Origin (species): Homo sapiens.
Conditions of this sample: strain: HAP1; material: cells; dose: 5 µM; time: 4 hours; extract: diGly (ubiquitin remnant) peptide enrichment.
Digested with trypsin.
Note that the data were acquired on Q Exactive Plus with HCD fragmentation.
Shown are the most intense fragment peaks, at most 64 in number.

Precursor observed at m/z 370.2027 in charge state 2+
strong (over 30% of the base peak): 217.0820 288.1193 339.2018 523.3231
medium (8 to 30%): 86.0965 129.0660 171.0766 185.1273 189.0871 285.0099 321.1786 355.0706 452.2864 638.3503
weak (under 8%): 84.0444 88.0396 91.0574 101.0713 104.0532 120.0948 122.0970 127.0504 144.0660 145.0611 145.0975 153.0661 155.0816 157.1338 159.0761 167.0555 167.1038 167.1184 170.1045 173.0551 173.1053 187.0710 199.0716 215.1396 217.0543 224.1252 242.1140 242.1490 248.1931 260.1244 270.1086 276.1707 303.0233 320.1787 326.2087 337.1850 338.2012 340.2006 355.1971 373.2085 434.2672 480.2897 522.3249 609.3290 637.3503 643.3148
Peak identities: y1 +R(+10) = 185.1273, y2 +G = 242.1490, y3 +P = 339.2018, y4 +I = 452.2864, y5 +A = 523.3231, y6 +D = 638.3503, b2 +TD = 217.0820, b3 +A = 288.1193, y1-H2O = 167.1184, b2-H2O = 199.0716, b3-H2O = 270.1086, a2 = 189.0871, a3 = 260.1244, int. PG = 155.0816, int. DA-CO = 159.0761, int. DA = 187.0710, imm(L/I) = 86.0965, imm(D) = 88.0396
Possible sequences:
  TDAIPGR(+10): almost certain
Mods: a heavy SILAC label on R7; Elemental formula: C24[13C]6H52N6[15N]4O11; Theoretical neutral mass: 738.3900 Da; Protein match: Cytochrome c oxidase subunit 2 (MT-CO2, P00403); Position in protein: 172-178; Species: Homo sapiens; Precursor neutral mass: 738.391 Da; Order taken from the database: none